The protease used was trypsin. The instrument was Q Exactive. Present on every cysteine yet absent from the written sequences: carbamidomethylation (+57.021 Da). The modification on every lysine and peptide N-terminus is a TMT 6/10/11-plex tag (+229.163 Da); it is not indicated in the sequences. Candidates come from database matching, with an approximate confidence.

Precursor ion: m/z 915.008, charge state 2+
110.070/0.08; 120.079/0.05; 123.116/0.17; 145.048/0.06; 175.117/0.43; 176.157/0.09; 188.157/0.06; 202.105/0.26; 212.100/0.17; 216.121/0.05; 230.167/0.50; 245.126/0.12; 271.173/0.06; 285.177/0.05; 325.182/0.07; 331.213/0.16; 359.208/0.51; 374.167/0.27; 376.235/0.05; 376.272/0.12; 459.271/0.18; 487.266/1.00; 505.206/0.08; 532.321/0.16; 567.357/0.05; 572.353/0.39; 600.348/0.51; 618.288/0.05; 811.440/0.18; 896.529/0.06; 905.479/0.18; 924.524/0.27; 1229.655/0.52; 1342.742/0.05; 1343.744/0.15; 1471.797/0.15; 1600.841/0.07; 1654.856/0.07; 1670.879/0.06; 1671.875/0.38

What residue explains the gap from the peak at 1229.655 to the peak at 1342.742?
Gap of 113.087 observed, consistent with residue mass 113.084 for leucine or isoleucine (L/I).

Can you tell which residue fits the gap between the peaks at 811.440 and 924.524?
The match is leucine or isoleucine (L/I): gap 113.084, residue mass 113.084.

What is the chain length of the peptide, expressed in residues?
It has 13 residues.

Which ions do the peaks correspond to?
y1 at 175.117 | y4 at 532.321 | y7 at 905.479 | y10 at 1229.655 | y11 at 1342.742 | b1 at 359.208 | b2 at 487.266 | b3 at 600.348 | b5 at 811.440 | b6 at 924.524 | y2-NH3 at 271.173 | a1 at 331.213 | a2 at 459.271 | a3 at 572.353 | a6 at 896.529 | int PN at 212.100 | int PF at 245.126 | int IPN at 325.182 | int PFQ(deam) at 374.167 | int PFQ(deam)M at 505.206 | int PFQ(deam)ML at 618.288 | Imm-F at 120.079 | tag ion at 230.167

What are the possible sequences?
1. EQIPNIPFQ(deam)MLLR (prob. 0.95)

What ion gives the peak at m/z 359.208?
m/z 359.208 = b1; the first residue (E), charge 1+.